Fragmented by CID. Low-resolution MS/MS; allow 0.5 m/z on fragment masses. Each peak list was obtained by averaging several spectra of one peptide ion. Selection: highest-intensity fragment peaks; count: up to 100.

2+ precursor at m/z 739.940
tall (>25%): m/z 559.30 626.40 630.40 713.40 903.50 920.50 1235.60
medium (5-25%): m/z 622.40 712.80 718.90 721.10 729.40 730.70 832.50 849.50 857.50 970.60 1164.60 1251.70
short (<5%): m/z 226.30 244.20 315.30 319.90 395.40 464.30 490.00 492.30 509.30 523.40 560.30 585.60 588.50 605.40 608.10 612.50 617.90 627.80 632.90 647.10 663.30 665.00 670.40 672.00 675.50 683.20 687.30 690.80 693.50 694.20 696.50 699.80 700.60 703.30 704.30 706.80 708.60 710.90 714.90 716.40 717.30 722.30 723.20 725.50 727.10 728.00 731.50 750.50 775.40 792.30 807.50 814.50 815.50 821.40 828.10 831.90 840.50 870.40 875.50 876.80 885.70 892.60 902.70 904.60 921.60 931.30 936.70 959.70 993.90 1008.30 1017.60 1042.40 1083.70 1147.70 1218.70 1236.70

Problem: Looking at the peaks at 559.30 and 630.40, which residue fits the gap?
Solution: The distance between the peaks is 71.10, which fits the residue mass of alanine (A), 71.04.

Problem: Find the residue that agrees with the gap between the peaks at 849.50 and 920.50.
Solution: Between the peaks lies a gap of 71.00, matching alanine (A), for which the residue mass is 71.04.

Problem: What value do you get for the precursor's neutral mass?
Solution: The m/z less the proton mass (1.00728), all multiplied by 2, is 1477.865 Da.

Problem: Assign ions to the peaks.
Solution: y2 (244.20) | y3 (315.30) | y5 (559.30) | y6 (630.40) | y7 (729.40) | y8 (857.50) | y9 (970.60) | y10 (1083.70) | y12 (1251.70) | y12^2 (626.40) | b5 (509.30) | b6 (622.40) | b8 (849.50) | b9 (920.50) | b11 (1164.60) | b12 (1235.60) | b5-NH3 (492.30) | b6-NH3 (605.40) | b8-NH3 (832.50) | b9-NH3 (903.50) | b12-NH3 (1218.70) | y5 iso1 (560.30) | b9-NH3 iso1 (904.60) | b9 iso1 (921.60) | b12 iso1 (1236.70)

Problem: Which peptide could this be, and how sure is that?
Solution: NLPALLQVAPFAPK, 0.99